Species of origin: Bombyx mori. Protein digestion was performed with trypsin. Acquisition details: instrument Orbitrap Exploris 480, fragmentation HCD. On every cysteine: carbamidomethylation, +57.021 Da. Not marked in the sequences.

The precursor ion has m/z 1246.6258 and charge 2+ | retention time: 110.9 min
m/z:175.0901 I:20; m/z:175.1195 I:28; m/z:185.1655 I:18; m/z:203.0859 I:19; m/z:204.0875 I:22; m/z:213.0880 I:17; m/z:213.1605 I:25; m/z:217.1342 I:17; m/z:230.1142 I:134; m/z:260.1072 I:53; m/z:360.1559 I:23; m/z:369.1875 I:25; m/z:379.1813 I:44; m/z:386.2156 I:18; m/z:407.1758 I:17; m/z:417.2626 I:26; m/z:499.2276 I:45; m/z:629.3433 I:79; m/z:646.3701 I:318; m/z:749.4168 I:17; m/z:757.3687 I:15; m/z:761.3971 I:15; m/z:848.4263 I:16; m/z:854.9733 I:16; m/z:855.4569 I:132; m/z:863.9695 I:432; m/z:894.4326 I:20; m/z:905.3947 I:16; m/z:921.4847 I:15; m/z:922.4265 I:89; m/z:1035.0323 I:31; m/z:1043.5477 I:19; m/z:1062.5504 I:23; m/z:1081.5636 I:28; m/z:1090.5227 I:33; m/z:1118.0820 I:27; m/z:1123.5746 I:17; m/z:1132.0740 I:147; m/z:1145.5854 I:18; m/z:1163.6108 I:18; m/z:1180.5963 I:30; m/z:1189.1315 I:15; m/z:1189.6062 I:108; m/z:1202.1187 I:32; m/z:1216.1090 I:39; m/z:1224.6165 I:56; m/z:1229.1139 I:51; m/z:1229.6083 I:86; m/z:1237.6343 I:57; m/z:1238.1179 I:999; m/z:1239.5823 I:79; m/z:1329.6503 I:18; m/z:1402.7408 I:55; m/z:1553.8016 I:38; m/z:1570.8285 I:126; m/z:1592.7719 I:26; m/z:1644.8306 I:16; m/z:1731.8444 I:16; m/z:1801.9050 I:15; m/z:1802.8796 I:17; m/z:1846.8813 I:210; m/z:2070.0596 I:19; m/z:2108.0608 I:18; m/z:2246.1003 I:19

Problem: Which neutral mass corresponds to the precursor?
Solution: The calculation (m/z − 1.00728) × 2 returns 2491.237 Da.

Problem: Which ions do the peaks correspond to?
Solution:
175.09	a2+
203.09	b2+
213.09	y2-NH3+
230.11	y2+
260.11	b3+
360.16	PFD internal
369.19	y3-NH3+
379.18	a4+
386.22	y3+
407.18	b4+
417.26	FLR internal
629.34	y5-NH3+
646.37	y5+
757.37	b15-H2O++
761.40	y6+
848.43	y7+
854.97	y16-H2O++
855.46	y16-NH3++
863.97	y16++
894.43	a8+
905.39	b8-NH3+
921.48	y17++
922.43	b8+
1035.03	y19-NH3++
1043.55	y19++
1062.55	y9+
1090.52	b10+
1132.07	b21++
1145.59	y21++
1163.61	y10+
1180.60	b22++
1237.63	prec-H2O++
1238.12	prec-NH3++
1329.65	b13+
1402.74	y13+
1553.80	y15-NH3+
1570.83	y15+
1644.83	b16+
1731.84	b17+
1846.88	b18+
2246.10	b21-NH3+

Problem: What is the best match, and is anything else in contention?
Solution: AMGFPFDRPAPAATTLSDFLRPN - firm

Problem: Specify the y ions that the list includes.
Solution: y2, y3, y5, y6, y7, y9, y10, y13, y15, y16, y17, y19 and y21.